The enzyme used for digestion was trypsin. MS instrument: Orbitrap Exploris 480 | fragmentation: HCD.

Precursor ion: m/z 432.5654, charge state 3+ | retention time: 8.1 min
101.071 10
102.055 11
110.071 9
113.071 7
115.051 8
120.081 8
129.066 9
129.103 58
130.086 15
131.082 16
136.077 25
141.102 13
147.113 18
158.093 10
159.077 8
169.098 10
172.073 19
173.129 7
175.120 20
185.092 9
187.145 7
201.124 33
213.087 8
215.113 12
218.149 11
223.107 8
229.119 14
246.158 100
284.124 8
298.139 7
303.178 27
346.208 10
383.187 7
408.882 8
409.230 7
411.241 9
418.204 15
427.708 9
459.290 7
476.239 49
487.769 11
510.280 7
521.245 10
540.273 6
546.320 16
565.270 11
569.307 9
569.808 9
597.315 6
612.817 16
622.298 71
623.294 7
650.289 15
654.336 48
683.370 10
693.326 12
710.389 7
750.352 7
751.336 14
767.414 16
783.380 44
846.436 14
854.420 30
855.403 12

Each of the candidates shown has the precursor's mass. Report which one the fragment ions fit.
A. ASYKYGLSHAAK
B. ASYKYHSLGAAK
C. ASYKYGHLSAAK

Answer: B

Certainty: 0.99
Peak identities: 110.071: imm H, 129.103: y1-H2O, 130.086: y1-NH3, 131.082: a2, 136.077: imm Y, 147.113: y1, 159.077: b2, 201.124: y2-NH3, 218.149: y2, 346.208: y4, 408.882: y11^3, 459.290: y5, 487.769: y9^2, 546.320: y6, 569.307: y10^2, 569.808: y10^2 isotope, 612.817: y11^2, 683.370: y7, 750.352: b6, 846.436: y8